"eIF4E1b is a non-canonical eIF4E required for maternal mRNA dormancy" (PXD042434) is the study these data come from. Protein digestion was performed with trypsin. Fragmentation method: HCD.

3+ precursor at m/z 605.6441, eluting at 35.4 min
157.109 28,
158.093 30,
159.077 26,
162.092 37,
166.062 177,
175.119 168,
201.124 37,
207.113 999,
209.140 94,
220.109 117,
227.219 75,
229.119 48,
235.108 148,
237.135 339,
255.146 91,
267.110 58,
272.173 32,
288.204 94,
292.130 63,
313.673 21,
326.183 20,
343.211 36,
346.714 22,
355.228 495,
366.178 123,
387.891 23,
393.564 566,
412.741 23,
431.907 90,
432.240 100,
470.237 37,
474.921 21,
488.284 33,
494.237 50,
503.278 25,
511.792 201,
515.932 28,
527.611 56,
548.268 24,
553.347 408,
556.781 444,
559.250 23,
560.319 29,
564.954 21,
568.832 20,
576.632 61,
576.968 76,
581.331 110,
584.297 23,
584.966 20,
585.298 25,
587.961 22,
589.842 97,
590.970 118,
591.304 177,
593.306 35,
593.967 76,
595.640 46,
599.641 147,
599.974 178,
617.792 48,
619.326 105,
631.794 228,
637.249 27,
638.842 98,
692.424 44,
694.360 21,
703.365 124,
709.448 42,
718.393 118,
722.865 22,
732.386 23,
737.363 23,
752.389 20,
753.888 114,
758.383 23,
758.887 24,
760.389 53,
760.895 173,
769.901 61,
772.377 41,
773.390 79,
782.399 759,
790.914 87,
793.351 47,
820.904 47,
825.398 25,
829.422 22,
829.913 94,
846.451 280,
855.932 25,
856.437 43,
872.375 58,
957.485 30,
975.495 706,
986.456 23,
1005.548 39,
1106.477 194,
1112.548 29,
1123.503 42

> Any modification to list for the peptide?
The answer is no.

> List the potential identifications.
SFGTEDRPTDRPIAPR 99%

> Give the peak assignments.
157.11 y1-18
158.09 y1-17
159.08 internal GT
175.12 y1
207.11 a2
235.11 b2
255.15 y2-17
272.17 y2
292.13 b3
326.18 y3-17
343.21 y3
346.71 y6-17(2+)
355.23 y6(2+)
412.74 y7(2+)
470.24 internal DRPT
503.28 y9-17(2+)
511.79 y9(2+)
527.61 y14(3+)
553.35 y5
576.63 y15(3+)
576.97 y15(3+) iso1
581.33 y10-17(2+)
589.84 y10(2+)
599.64 p-18(3+)
599.97 p-17(3+)
631.79 b11(2+)
637.25 b6
638.84 y11-17(2+)
692.42 y6-17
703.37 y12-17(2+)
709.45 y6
753.89 y13-17(2+)
772.38 b14(2+)
782.40 y14-17(2+)
790.91 y14(2+)
793.35 b7
820.90 b15(2+)
855.93 y15-17(2+)
856.44 y15-17(2+) iso1
1005.55 y9-17
1106.48 b10
Further peaks fit a co-eluting peptide: VHEQVMAEIR, charge 2, m/z 606.31; its peaks: b2 237.14, y2 288.20, b3 366.18, y4 488.28, b4 494.24, b5 593.31, y5 619.33, y6 718.39, y7 846.45, y8 975.50, y9 1112.55